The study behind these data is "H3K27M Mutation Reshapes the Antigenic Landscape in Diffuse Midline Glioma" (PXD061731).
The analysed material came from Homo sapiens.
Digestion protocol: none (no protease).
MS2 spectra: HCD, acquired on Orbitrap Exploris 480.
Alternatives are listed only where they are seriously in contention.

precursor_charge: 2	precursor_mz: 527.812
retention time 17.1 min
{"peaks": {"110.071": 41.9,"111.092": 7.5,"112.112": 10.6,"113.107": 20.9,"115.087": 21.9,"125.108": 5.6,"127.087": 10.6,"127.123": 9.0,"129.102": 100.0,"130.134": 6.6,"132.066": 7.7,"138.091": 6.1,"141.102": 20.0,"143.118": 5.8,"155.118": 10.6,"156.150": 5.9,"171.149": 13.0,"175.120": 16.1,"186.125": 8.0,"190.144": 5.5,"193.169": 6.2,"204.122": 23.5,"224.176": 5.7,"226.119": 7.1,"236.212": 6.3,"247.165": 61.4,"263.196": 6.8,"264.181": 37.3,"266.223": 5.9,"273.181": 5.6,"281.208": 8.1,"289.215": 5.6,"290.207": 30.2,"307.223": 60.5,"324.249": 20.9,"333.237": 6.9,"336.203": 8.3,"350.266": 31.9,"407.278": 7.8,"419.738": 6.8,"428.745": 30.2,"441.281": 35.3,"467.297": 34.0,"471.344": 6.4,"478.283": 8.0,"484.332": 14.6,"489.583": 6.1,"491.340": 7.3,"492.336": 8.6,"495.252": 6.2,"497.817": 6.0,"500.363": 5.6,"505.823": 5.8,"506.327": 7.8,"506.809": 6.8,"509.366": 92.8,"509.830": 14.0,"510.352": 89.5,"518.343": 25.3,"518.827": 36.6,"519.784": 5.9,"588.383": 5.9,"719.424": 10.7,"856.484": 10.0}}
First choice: VVHMKQKGK (confidence 90%)
Mods: none | Formula: C46H83N15O11S | Monoisotopic mass: 1053.6117 Da | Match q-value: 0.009 | Taxon: Homo sapiens | Measured neutral mass: 1053.609 Da | Residues the ladder does not order: K5-K9
What each peak is:
588.38: y5
719.42: y6
856.48: y7
428.75: y7^2
478.28: y8^2
336.20: b3
129.10: y1-H2O
186.13: y2-H2O
171.15: a2
110.07: immonium H